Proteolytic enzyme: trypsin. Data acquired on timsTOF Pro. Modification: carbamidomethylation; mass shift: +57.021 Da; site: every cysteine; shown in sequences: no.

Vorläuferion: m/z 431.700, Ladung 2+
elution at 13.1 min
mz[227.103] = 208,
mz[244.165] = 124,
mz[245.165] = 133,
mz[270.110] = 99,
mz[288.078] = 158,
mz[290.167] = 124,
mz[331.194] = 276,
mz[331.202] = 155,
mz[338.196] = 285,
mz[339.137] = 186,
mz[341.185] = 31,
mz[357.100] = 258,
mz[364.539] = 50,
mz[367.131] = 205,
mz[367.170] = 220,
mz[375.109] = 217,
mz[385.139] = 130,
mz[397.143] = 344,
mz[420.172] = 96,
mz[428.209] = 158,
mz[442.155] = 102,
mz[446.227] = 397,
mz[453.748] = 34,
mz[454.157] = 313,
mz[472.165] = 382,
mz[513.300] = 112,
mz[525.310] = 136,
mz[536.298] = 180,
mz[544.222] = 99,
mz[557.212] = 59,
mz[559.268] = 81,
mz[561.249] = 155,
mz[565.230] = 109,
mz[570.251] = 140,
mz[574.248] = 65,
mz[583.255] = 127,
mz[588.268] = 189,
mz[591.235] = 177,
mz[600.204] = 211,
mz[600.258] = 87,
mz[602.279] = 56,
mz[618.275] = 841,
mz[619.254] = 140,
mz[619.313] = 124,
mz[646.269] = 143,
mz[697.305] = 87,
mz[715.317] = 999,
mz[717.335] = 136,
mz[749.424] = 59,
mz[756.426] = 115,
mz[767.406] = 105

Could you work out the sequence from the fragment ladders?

Charge 2+ and m/z 431.700 put the neutral mass of the precursor at 861.385 Da.

The y-ion series, read from the C-terminus, with a start of 19.018 (water plus a proton):
y2 244.165: +225.147 = a gap (could be K + P, in either order)
y3 331.194: +87.029 = S
y4 446.227: +115.033 = D
y5 561.249: +115.022 = D
y6 618.275: +57.026 = G
y7 715.317: +97.042 = P
Delta (MH+ - last y): 147.08 = F

Result: FPGDDS{225.147}, incomplete where a mass is shown.

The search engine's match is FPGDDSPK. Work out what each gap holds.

PK weighs 225.148, for the gap of 225.147.
Calculated mass 861.387 Da; observed 861.385 Da.

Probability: 99%
Peaks accounted for: 244.165: y2; 270.110: internal PGD; 331.194: y3; 428.209: y4-H2O; 446.227: y4; 472.165: internal PGDDS; 544.222: y5-NH3; 561.249: y5; 600.258: y6-H2O; 618.275: y6; 697.305: y7-H2O; 715.317: y7